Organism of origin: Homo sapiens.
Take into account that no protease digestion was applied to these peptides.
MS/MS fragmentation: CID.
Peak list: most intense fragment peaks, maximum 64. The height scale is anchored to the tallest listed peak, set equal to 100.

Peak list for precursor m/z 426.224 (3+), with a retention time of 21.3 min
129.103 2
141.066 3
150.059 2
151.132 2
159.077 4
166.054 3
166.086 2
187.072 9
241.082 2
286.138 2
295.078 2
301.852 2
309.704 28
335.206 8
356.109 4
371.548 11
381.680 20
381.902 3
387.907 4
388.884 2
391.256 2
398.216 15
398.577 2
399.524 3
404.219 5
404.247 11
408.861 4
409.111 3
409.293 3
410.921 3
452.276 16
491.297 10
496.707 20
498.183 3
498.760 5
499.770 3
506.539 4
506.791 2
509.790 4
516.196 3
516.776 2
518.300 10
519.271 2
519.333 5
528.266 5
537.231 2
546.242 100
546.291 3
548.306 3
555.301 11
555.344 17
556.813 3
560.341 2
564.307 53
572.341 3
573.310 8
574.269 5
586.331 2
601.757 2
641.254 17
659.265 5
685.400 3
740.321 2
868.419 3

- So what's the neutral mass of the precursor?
  Neutral mass: 1275.650 Da; formula: (m/z − 1.00728) × 3.

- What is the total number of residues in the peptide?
  10 residues.

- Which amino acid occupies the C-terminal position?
  Methionine (M)

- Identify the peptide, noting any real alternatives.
  #1 EEDREVKKLM (0.99)

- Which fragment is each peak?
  {"b9(2+)": 564.307, "y5(2+)": 309.704, "b5-H2O": 641.254, "y7(2+)": 452.276, "b9-H2O(2+)": 555.301, "b8-H2O(2+)": 498.760, "b5": 659.265, "y4": 519.333, "y8(2+)": 509.790, "b3-H2O": 356.109, "b7-H2O": 868.419, "y1": 150.059, "y7(3+)": 301.852, "b2-H2O": 241.082, "b6-H2O": 740.321}